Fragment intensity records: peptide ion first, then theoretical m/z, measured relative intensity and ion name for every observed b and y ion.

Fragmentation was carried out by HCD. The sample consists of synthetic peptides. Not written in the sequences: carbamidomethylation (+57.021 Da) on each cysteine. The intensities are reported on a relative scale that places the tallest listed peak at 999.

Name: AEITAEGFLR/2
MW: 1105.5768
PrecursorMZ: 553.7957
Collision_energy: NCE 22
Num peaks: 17
175.119 50 y(1)
201.087 629 b(2)
288.203 40 y(2)
314.171 280 b(3)
397.214 90 y(7)^2
415.219 200 b(4)
435.271 40 y(3)
453.756 519 y(8)^2
486.256 80 b(5)
492.293 280 y(4)
518.277 30 y(9)^2
615.298 70 b(6)
621.336 370 y(5)
692.373 490 y(6)
793.420 999 y(7)
819.388 10 b(8)
906.504 470 y(8)

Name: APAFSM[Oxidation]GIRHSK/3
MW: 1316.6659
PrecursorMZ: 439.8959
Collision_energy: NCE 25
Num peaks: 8
147.113 20 y(1)
169.097 196 b(2)
234.145 20 y(2)
240.134 39 b(3)
466.243 137 y(8)^2
539.777 353 y(9)^2
575.295 999 y(10)^2
623.822 333 y(11)^2

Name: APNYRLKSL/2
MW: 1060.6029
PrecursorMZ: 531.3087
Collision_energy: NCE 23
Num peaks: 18
132.102 20 y(1)
169.097 110 b(2)
219.134 300 y(2)
347.229 50 y(3)
422.245 659 b(7)^2
446.203 30 b(4)
447.264 200 y(7)^2
460.313 30 y(4)
465.761 450 b(8)^2
495.790 999 y(8)^2
602.305 70 b(5)
616.414 80 y(5)
715.389 60 b(6)
779.477 110 y(6)
843.484 390 b(7)
893.520 310 y(7)
930.516 20 b(8)
990.573 40 y(8)

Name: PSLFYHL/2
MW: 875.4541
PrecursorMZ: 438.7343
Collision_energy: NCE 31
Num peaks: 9
132.102 80 y(1)
185.092 310 b(2)
269.161 999 y(2)
298.176 150 b(3)
432.224 280 y(3)
445.245 120 b(4)
579.293 240 y(4)
692.377 120 y(5)
779.409 390 y(6)

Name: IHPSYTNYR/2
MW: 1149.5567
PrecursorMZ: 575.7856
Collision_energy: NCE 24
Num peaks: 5
251.150 749 b(2)
450.714 80 y(7)^2
519.244 110 y(8)^2
803.368 20 y(6)
900.421 999 y(7)

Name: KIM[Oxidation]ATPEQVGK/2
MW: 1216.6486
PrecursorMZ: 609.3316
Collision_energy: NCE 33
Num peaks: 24
147.113 304 y(1)
204.134 999 y(2)
242.186 174 b(2)
303.203 434 y(3)
329.182 29 y(6)^2
389.222 116 b(3)
394.205 87 b(7)^2
431.261 188 y(4)
458.234 43 b(8)^2
460.259 87 b(4)
488.742 58 y(9)^2
545.284 87 y(10)^2
560.304 43 y(5)
561.307 478 b(5)
657.357 985 y(6)
658.359 188 b(6)
758.404 362 y(7)
787.402 463 b(7)
829.441 521 y(8)
915.460 521 b(8)
976.477 767 y(9)
1014.529 246 b(9)
1071.550 116 b(10)
1089.561 347 y(10)

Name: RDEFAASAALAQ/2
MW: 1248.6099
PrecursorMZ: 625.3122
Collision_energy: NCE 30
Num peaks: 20
147.076 999 y(1)
218.114 849 y(2)
272.135 10 b(2)
331.198 90 y(3)
345.664 20 b(6)^2
389.180 80 b(7)^2
401.178 20 b(3)
402.235 30 y(4)
424.698 300 b(8)^2
460.217 490 b(9)^2
516.759 70 b(10)^2
548.246 20 b(4)
552.278 10 b(11)^2
619.283 50 b(5)
690.321 90 b(6)
777.353 90 b(7)
848.390 230 b(8)
919.427 869 b(9)
1032.511 579 b(10)
1103.548 509 b(11)

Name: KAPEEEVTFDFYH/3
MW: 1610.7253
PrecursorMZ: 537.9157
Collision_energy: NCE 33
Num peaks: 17
156.077 999 y(1)
200.139 50 b(2)
319.140 310 y(2)
342.664 30 b(6)^2
364.656 40 y(5)^2
415.179 20 y(6)^2
426.235 70 b(4)
442.722 30 b(8)^2
466.208 170 y(3)
555.277 150 b(5)
581.235 320 y(4)
684.320 450 b(6)
728.304 250 y(5)
783.388 140 b(7)
829.352 220 y(6)
884.436 30 b(8)
928.420 20 y(7)